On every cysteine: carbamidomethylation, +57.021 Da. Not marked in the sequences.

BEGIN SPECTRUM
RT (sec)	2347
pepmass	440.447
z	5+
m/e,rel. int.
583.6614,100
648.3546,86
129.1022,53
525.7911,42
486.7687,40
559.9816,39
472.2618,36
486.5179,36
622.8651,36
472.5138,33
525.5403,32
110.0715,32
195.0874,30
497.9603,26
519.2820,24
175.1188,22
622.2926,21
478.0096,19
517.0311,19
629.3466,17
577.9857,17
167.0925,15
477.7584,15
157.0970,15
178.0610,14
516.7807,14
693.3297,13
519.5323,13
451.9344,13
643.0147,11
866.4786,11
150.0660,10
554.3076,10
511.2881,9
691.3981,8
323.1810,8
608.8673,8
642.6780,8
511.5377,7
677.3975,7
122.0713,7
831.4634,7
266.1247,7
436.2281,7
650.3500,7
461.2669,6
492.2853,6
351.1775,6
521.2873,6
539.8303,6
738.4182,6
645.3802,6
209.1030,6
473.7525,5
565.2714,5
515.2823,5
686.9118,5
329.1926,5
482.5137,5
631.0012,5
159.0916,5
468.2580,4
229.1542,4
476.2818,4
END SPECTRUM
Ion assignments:
mz,ion
175.12,y1
539.83,y8(2+)
497.96,y11(3+)
559.98,y13(3+)
583.66,y14(3+)
629.35,y15(3+)
648.35,y16(3+)
157.10,b2
521.29,b6
866.48,y14-NH3(2+)
129.10,a2
266.12,int GHA
351.18,int GVGH
110.07,immonium H
159.09,immonium W
What it could be:
- VGVGHAGEWARKPLRFYVR	good, 90%
Modified residues: none | Elemental formula: C102H156N32O23 | Backbone bonds with an ion: 8 of 18 | Organism: Homo sapiens | Order not fixed by the main ion series: V1-G2, G7-E8, W9-R11, K12-V18

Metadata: The sample analysed here came from Homo sapiens. Proteolysis: trypsin. Tandem mass spectra were obtained by HCD.